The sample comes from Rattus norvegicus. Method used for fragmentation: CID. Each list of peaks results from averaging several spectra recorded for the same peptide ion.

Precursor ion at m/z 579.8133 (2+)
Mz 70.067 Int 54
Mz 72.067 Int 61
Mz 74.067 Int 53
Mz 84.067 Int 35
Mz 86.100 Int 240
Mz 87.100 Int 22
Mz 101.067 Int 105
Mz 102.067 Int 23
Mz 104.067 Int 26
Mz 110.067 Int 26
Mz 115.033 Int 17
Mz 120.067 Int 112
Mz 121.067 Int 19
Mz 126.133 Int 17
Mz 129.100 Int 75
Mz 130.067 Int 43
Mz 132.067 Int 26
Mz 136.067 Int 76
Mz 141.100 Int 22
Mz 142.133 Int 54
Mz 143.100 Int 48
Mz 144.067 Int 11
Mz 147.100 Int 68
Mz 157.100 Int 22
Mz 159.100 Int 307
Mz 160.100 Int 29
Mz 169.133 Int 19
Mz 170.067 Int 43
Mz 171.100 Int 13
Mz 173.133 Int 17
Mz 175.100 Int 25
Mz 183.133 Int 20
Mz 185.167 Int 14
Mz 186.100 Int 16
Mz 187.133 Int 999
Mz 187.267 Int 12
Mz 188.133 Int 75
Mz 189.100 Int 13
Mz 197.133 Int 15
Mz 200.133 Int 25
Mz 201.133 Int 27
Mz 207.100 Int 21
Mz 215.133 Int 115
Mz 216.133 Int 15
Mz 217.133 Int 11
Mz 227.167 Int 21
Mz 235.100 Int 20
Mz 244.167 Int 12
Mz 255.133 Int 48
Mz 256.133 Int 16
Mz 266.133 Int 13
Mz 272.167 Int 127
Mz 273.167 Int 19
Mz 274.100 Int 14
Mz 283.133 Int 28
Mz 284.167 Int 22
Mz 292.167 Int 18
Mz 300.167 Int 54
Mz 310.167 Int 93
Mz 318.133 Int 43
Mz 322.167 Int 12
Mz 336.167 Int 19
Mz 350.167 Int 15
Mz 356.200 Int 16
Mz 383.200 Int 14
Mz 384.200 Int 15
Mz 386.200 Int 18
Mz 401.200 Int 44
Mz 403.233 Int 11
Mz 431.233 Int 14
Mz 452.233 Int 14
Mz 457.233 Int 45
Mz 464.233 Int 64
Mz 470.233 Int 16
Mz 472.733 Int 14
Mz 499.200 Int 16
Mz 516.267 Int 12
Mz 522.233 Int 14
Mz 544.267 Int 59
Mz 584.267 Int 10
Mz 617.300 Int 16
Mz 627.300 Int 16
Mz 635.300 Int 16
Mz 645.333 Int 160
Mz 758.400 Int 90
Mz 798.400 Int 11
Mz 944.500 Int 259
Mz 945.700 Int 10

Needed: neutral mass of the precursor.
From (m/z − 1.00728) × 2 we get 1157.612 Da.

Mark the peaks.
- 310.167: y2
- 457.233: y3
- 544.267: y4
- 645.333: y5
- 758.400: y6
- 944.500: y7
- 472.733: y7++
- 215.133: b2
- 401.200: b3
- 129.100: y1-H2O
- 627.300: y5-H2O
- 464.233: y7-NH3++
- 197.133: b2-H2O
- 383.200: b3-H2O
- 187.133: a2
- 188.133: a2 13C
- 216.133: b2 13C

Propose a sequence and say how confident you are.
TIWITSFYK
Assignment confidence: almost certain, 99%

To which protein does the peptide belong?
Amino acid transporter heavy chain SLC3A1 (Slc3a1, Q64319), residues 156 to 164.

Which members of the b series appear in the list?
b2 and b3.

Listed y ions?
y2, y3, y4, y5, y6 and y7.

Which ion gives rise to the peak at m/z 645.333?
The m/z 645.333 peak is y5, meaning the last 5 residues (TSFYK), charge 1+.